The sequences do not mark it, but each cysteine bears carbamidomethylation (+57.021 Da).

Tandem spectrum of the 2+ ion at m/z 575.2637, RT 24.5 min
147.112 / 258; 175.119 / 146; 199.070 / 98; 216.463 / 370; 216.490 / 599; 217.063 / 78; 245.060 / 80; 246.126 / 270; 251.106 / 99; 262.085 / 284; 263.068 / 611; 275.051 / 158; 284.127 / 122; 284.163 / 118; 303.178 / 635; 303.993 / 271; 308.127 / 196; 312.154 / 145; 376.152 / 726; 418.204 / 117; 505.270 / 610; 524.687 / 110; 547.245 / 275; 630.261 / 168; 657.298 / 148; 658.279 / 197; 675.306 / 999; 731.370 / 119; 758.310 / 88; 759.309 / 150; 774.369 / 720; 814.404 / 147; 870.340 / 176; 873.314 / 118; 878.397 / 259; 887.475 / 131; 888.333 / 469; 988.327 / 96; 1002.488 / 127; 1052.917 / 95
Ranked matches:
1. M[Oxidation]DLVQEDQR, 0.99
Modifications: oxidation on M1
Elemental formula: C45H76N14O19S
Mass error: -0.3 ppm
Share of listed intensity explained: 47%
Assigned peaks: y1 at 175.119; y2 at 303.178; y3 at 418.204; y4 at 547.245; y5 at 675.306; y6 at 774.369; y8 at 1002.488; b2 at 263.068; b3 at 376.152; y5-H2O at 657.298; y5-NH3 at 658.279; b2-CH4SO at 199.070; b2-H2O at 245.060; b3-CH4SO at 312.154

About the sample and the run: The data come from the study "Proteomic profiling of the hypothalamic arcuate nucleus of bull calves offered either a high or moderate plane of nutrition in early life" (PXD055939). This sample is of Bos taurus origin. Experimental condition: material: hypothalamic arcuate nucleus. Enzyme: trypsin. Measured on Q Exactive HF (HCD).